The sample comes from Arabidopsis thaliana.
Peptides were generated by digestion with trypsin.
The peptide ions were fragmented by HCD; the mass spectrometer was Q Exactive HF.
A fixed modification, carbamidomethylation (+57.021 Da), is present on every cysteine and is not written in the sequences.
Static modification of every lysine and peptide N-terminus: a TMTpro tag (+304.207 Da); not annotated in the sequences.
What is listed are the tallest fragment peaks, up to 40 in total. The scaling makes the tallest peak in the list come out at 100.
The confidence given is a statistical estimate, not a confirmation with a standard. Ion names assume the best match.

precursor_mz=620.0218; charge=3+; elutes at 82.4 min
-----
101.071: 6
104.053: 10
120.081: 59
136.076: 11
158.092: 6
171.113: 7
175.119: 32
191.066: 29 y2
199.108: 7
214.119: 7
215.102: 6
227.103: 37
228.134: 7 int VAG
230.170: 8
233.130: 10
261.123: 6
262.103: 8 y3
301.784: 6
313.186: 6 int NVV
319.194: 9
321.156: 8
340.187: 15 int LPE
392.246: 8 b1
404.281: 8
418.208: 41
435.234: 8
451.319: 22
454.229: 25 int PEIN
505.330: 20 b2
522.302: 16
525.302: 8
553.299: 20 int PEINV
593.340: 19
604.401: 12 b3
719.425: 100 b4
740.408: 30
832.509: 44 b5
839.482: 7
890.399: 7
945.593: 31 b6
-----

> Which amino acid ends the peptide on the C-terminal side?
D (aspartate).

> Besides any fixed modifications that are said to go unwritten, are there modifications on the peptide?
No.

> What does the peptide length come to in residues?
15 residues.

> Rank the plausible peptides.
  SLVDLLPEINVVAGD: 99%

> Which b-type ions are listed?
b1, b2, b3, b4, b5 and b6.

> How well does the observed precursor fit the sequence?
The calculated m/z comes out at 620.0213, for an error of +0.9 ppm.

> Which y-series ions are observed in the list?
y2 and y3.

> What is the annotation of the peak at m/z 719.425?
m/z 719.425 corresponds to b4, i.e. the first 4 residues (SLVD), charge 1+.